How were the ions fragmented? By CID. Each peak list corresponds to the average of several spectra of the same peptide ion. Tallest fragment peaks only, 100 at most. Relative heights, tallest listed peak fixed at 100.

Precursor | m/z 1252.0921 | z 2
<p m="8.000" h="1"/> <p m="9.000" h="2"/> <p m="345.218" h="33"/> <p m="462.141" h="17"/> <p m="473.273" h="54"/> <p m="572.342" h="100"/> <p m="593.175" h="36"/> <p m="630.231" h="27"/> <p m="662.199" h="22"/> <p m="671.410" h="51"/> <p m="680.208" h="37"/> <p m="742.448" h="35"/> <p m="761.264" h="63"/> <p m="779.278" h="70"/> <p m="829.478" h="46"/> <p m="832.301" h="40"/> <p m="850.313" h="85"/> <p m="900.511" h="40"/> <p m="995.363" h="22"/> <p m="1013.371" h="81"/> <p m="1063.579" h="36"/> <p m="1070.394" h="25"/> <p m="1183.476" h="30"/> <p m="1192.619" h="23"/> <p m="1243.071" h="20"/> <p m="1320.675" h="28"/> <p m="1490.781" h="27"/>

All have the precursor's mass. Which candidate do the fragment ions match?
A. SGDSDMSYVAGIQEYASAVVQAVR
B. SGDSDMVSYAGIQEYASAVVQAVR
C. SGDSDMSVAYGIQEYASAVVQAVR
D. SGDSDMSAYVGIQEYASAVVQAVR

Answer: C
Count of matched b and y ions: 17 for A, 17 for B, 19 for C and 17 for D.

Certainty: very high, 99%
Ions assigned:
* 345.218 = y3
* 473.273 = y4
* 572.342 = y5
* 671.410 = y6
* 742.448 = y7
* 829.478 = y8
* 900.511 = y9
* 1063.579 = y10
* 1192.619 = y11
* 1320.675 = y12
* 1490.781 = y14
* 462.141 = b5
* 593.175 = b6
* 680.208 = b7
* 779.278 = b8
* 850.313 = b9
* 1013.371 = b10
* 1070.394 = b11
* 1183.476 = b12
* 662.199 = b7-18
* 761.264 = b8-18
* 832.301 = b9-18
* 995.363 = b10-18
* 1243.071 = precursor-18^2